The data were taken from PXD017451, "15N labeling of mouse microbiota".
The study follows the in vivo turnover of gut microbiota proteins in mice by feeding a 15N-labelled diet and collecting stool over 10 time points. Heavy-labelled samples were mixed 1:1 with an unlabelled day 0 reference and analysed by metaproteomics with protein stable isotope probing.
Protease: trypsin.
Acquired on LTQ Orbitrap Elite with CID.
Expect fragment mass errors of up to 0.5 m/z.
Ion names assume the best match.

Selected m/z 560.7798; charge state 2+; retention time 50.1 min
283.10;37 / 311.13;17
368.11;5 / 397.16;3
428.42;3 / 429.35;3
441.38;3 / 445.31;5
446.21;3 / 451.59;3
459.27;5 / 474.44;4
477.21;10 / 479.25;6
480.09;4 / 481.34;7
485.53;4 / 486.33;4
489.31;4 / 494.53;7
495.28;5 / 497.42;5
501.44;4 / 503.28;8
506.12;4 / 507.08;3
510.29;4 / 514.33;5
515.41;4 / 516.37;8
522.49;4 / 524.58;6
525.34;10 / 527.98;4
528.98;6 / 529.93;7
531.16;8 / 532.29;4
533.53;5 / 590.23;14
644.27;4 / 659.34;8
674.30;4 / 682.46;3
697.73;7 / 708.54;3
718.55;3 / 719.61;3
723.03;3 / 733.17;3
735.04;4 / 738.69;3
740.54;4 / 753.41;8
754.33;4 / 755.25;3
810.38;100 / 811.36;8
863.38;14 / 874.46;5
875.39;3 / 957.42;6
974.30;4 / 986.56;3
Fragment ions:
ion	m/z
y4	477.21
y5 +L	590.23
y6 +Y	753.41
y7 +G	810.38
y8 +F	957.42
b2 +YF	311.13
b3 +G	368.11
b4 +Y	531.16
b5 +L	644.27
b7 +C[Carbamidomethyl]A	875.39
a2	283.10
a4	503.28
b4 isotope	532.29
y6 isotope	754.33
y7 isotope	811.36
Rank 1: YFGYLC[Carbamidomethyl]AVK
Match confidence: 99%
Elemental formula: C54H77N11O13S
Mass error: +2.4 ppm
Matched intensity: 51%
Specificity: one end was not made by the enzyme